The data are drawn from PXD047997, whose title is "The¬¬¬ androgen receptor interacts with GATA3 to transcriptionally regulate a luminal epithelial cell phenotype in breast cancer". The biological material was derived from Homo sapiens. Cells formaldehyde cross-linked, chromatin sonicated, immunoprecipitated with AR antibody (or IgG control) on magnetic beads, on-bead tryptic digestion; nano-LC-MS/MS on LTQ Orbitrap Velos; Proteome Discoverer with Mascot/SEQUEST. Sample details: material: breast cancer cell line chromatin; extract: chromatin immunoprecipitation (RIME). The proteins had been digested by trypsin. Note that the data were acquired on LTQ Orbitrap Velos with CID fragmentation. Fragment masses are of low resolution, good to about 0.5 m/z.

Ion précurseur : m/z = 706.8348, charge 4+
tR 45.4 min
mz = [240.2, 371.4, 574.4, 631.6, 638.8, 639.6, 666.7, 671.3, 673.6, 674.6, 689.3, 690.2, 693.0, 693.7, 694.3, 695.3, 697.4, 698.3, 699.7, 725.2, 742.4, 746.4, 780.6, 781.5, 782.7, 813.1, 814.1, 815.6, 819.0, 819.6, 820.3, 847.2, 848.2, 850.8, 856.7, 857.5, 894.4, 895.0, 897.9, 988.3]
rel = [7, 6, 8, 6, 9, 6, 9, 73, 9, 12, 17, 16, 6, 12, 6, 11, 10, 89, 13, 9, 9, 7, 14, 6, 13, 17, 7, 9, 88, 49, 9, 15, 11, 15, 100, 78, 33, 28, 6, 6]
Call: GSLLDDSAGKSTEDTAEYSPFKGGYTK
Probability: 90%
Modified residues: none; Precursor mass error: +0.5 ppm; Backbone bonds with an ion: 10 of 26; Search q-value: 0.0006; From protein: Androgen receptor (AR, P10275); Protein positions: 292-318; Protein's organism: Homo sapiens; Order not shown by the fragments: G1-S2, D5-S11, Y18-K27
Peak identities: y10 2+ at 574.4 | y11 2+ at 638.8 | y12 2+ at 674.6 | y13 2+ at 725.2 | y14 2+ at 782.7 | y15 2+ at 847.2 | y16 2+ at 897.9 | y23 3+ at 819.0 | y24 3+ at 856.7 | y25 3+ at 894.4 | b4 at 371.4 | b13 2+ at 631.6 | b3-H2O at 240.2 | y21 3+ or b8-NH3 at 742.4 | y22 3+ or b23-H2O 3+ at 780.6